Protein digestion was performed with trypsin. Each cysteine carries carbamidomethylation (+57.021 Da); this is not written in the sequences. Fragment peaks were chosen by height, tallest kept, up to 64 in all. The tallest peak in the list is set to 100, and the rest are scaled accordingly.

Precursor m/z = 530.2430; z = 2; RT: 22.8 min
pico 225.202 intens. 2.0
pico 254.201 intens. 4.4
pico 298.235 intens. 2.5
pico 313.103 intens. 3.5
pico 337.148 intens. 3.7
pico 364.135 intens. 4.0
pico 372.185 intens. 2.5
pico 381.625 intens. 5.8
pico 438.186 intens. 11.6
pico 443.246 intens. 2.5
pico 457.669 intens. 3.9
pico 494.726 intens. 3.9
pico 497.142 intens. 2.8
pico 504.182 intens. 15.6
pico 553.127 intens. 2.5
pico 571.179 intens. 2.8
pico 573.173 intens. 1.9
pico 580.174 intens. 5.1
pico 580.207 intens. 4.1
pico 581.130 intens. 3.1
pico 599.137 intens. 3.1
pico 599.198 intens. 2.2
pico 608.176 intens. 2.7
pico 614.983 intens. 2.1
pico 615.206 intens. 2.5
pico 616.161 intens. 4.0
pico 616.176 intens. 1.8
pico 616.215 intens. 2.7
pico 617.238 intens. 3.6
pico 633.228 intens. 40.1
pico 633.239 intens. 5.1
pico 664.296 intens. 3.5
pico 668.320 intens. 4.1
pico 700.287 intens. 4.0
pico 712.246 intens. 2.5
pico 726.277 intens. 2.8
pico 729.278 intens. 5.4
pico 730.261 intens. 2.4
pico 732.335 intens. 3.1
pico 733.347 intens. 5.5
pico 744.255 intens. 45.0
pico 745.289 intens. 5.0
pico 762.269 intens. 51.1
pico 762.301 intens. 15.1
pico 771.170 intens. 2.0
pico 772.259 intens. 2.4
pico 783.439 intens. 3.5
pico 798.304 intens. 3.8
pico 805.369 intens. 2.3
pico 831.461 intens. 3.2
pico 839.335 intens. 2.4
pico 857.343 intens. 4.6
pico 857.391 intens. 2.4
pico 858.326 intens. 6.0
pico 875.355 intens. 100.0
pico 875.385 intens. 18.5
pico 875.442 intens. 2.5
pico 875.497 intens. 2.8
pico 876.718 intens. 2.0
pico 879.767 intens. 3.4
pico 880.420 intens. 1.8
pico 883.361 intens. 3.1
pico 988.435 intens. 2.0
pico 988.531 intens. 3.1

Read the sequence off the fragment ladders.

Neutral precursor mass: 1058.471 Da, from m/z 530.2430 at charge 2+.

Take water plus a proton (19.018) as the start and read the y series from the C-terminus:
y? 504.182: +485.164 = a stretch that the mass alone does not identify
y? 633.228: +129.046 = E
y? 762.269: +129.041 = E
y? 875.355: +113.086 = L/I
y? 988.435: +113.080 = L/I
From the end of the y ladder to the whole peptide (MH+): 71.04 = A

From these steps alone: ALLEE[485.164]. L stands for leucine or isoleucine, which have the same mass.

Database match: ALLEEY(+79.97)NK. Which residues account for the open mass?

485.164 = Y(+79.97)NK (calculated 485.168)
Peptide mass: 1058.469 Da (calculated).

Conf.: 0.99
Fragment ions: 438.186 is y6++, 494.726 is y7++, 504.182 is y3+, 615.206 is y4-H2O+, 616.161 is internal EEY(+79.97)N, 633.228 is y4+, 744.255 is y5-H2O+, 762.269 is y5+, 857.343 is y6-H2O+, 858.326 is y6-NH3+, 875.355 is y6+, 988.435 is y7+